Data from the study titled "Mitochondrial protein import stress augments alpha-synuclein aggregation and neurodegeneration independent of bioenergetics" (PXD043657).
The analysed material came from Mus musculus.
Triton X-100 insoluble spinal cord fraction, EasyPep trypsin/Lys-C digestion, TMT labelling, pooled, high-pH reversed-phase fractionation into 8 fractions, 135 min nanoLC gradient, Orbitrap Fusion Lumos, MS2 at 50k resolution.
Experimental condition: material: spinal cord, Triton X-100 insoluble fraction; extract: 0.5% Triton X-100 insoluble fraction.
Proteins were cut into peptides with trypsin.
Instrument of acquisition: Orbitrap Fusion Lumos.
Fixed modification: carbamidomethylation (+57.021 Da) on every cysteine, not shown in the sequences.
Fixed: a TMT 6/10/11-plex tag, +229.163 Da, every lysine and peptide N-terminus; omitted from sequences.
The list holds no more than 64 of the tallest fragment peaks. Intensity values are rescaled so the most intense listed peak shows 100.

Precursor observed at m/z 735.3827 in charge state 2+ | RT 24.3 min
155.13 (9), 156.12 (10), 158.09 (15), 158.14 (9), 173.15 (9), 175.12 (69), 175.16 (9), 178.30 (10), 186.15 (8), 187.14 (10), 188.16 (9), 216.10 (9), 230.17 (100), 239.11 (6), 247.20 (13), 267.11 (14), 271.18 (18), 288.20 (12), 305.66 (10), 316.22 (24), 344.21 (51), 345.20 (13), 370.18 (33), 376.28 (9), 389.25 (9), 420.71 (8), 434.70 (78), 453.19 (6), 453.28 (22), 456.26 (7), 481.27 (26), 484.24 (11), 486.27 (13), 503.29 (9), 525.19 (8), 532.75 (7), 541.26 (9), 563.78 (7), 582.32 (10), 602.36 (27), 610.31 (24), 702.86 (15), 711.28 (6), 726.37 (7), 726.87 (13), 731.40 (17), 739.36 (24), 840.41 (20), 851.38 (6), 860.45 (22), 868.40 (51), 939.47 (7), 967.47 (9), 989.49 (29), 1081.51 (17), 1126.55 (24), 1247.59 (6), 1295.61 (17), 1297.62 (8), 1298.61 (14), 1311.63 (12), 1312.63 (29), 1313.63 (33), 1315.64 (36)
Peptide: NHEEEVNTLR
Confidence in the match: firm
Elemental formula: C58[13C]4H101N18[15N]O22 | Calculated mass: 1468.7473 Da | Error: +2.4 ppm | Bond coverage: 9 of 9 | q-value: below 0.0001 | Measured neutral mass: 1468.751 Da | Order not shown by the fragments: none
Matched peaks: y1 +R at 175.12, y2 +L at 288.20, y3 +T at 389.25, y4 +N at 503.29, y5 +V at 602.36, y6 +E at 731.40, y7 +E at 860.45, y8 +E at 989.49, y9 +H at 1126.55, y9^2 at 563.78, b1 +N at 344.21, b2 +H at 481.27, b3 +E at 610.31, b4 +E at 739.36, b5 +E at 868.40, b5^2 at 434.70, b6 +V at 967.47, b6^2 at 484.24, b7 +N at 1081.51, b7^2 at 541.26, y1-NH3 at 158.09, y2-NH3 at 271.18, y4-NH3 at 486.27, b5-NH3 at 851.38, b7-NH3^2 at 532.75, a1 at 316.22, a2 at 453.28, a3 at 582.32, a5 at 840.41, a6 at 939.47, parent-H2O^2 at 726.37, parent-NH3^2 at 726.87, int NT at 216.10, int HE-CO at 239.11, int HE at 267.11, int HEEE at 525.19, cleaved tag at 230.17